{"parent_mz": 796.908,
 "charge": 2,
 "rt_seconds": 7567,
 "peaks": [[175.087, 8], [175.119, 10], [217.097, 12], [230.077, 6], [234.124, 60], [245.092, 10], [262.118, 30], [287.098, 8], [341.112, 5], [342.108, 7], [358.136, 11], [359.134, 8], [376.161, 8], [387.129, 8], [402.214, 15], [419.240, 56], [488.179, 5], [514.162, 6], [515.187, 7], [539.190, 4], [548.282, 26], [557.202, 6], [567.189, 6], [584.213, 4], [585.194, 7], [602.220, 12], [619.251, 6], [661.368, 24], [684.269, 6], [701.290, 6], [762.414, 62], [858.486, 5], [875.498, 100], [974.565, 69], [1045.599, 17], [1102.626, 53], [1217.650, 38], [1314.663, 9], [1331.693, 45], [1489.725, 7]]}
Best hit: NFNDGAVLTIEPFR
Estimated confidence: 99%
Modified residues: none
Theoretical neutral mass: 1591.7995 Da
Cleavages seen: 11 of 13
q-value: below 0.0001
Protein match: Succinate dehydrogenase subunit B (sdhB, Q6MRP9)
Position in protein: 95-108
Species: Bdellovibrio bacteriovorus
Observed mass: 1591.801 Da
Peak labels:
y1	175.119
int ND	230.077
a2	234.124
b2-NH3	245.092
b2	262.118
int NDG	287.098
int NDGA	358.136
b3-NH3	359.134
b3	376.161
y3-NH3	402.214
y3	419.240
y4	548.282
b6-NH3	602.220
b6	619.251
y5	661.368
b7-NH3	701.290
y6	762.414
y7	875.498
y8	974.565
y9	1045.599
y10	1102.626
y11	1217.650
y12-NH3	1314.663
y12	1331.693

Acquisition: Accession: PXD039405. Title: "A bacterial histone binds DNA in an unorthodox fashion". Experimental condition: organism: Bdellovibrio bacteriovorus; material: cells; extract: whole cell extract; method: Q Exactive, HCD, 120 min gradient. The enzyme used for digestion was trypsin. Fragmentation by HCD.